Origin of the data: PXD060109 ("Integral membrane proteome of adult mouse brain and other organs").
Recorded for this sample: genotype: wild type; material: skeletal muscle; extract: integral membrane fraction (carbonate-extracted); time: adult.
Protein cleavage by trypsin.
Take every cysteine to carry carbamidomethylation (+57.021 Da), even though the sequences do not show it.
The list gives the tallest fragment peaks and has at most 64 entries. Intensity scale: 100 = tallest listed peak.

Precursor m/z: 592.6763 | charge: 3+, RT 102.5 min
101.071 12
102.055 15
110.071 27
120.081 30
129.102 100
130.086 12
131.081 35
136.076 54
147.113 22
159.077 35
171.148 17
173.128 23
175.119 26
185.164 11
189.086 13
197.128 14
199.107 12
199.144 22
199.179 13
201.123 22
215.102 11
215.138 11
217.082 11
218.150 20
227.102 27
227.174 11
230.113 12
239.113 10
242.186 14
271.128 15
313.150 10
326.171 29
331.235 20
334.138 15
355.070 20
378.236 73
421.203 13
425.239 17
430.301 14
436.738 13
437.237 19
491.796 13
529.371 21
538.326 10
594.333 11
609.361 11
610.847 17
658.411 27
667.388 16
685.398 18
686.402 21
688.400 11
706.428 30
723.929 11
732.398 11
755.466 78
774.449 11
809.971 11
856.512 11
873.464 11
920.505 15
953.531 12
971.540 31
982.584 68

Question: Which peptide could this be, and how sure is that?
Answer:
1. LKYTSIVDTPEVVLAK (0.99)

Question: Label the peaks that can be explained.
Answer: 102.055: imm E | 129.102: y1-H2O | 130.086: y1-NH3 | 136.076: imm Y | 147.113: y1 | 201.123: y2-NH3 | 218.150: y2 | 242.186: b2 | 326.171: internal PEV | 331.235: y3 | 378.236: y7++ | 425.239: internal PEVV | 430.301: y4 | 529.371: y5 | 538.326: internal PEVVL | 609.361: internal PEVVLA | 658.411: y6 | 688.400: b6-H2O | 755.466: y7 | 856.512: y8 | 920.505: b8 | 953.531: y9-H2O | 971.540: y9

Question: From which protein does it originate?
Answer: Nebulin (Neb, A0A571BF58), residues 4636 to 4651.

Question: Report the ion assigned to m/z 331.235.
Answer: The ion y3 gives the peak at m/z 331.235; it corresponds to the last 3 residues (LAK), charge 1+.

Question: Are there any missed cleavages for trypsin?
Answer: 1, C-terminal to K2.